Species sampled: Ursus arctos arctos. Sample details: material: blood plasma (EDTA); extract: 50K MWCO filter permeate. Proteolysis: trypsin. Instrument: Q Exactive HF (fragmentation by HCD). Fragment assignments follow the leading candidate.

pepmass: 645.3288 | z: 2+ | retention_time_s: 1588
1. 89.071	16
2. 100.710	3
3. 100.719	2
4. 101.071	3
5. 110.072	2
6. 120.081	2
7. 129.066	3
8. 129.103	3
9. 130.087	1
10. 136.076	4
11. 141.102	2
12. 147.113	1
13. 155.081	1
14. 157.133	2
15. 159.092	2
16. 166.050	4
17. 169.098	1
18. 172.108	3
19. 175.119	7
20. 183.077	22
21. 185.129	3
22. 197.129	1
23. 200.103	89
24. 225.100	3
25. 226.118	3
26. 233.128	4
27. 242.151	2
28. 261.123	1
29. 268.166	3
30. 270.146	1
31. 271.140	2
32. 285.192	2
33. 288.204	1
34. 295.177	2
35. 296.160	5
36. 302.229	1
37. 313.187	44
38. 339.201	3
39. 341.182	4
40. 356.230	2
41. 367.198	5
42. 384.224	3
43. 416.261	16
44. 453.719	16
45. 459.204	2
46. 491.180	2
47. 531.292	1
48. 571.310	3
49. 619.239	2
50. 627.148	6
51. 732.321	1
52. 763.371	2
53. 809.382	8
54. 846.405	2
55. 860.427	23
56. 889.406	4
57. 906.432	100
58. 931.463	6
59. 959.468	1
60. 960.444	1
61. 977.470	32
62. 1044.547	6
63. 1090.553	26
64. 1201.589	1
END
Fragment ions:
m/z 175.119: y1
m/z 288.204: y2
m/z 416.261: y3
m/z 531.292: y4
m/z 809.382: y6
m/z 906.432: y7
m/z 453.719: y7++
m/z 977.470: y8
m/z 1090.553: y9
m/z 200.103: b2
m/z 313.187: b3
m/z 384.224: b4
m/z 889.406: y7-NH3
m/z 960.444: y8-NH3
m/z 1201.589: y10-NH3
m/z 183.077: b2-NH3
m/z 295.177: b3-H2O
m/z 296.160: b3-NH3
m/z 367.198: b4-NH3
m/z 172.108: a2
m/z 285.192: a3
m/z 356.230: a4
m/z 141.102: int. AP-CO
m/z 157.133: int. LA-CO
m/z 169.098: int. AP
m/z 185.129: int. LA
m/z 233.128: int. PY-CO
m/z 242.151: int. QL
m/z 261.123: int. PY
m/z 491.180: int. PYS[Formyl]D
m/z 619.239: int. PYS[Formyl]DQ
m/z 732.321: int. PYS[Formyl]DQL
m/z 101.071: imm. Q
m/z 136.076: imm. Y
Call: AQLAPYS[Formyl]DQLR
P(correct): 85%
Alternative assignments: another sequence or form (15%)
Modified residues: formylation on S7 | Molecular formula: C56H88N16O19 | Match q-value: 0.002 | Observed mass: 1288.643 Da | Residues whose order the peaks leave open: A1-Q2, Y6-S7